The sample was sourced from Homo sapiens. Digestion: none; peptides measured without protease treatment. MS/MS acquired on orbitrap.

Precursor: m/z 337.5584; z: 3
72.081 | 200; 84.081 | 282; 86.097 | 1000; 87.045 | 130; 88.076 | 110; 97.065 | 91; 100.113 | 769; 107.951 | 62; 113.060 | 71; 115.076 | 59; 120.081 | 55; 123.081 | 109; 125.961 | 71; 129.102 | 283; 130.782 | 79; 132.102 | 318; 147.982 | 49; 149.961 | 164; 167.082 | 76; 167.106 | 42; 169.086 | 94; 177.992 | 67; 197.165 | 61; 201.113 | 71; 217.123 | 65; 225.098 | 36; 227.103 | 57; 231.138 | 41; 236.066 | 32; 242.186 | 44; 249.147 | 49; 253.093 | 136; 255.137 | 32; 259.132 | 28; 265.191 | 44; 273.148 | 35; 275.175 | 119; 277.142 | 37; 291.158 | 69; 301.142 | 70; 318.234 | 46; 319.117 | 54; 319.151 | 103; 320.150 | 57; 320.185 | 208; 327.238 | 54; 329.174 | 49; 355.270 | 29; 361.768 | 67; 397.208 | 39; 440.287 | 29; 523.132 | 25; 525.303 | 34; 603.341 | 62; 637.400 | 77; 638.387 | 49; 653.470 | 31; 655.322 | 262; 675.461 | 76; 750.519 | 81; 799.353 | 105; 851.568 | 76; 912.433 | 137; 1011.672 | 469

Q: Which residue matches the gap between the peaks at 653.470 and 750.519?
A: A difference of 97.049 is observed; it matches proline (P), residue mass 97.053.

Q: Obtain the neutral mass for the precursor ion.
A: The m/z less the proton mass (1.00728), all multiplied by 3, is 1009.653 Da.

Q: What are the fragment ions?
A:
m/z 132.102: y_1
m/z 242.186: b_2
m/z 355.270: b_3
m/z 653.470: b_6
m/z 327.238: b_6^2
m/z 750.519: b_7
m/z 440.287: b_8^2
m/z 638.387: y_6-H2O
m/z 320.185: y_6-NH3^2
m/z 318.234: b_6-H2O^2
m/z 84.081: imm. K-NH3
m/z 86.097: imm. L/I

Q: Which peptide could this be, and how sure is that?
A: KLLGKLPEL - very high, 99%

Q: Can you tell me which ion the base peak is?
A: m/z 86.097 is imm. L/I: the immonium ion of leucine or isoleucine.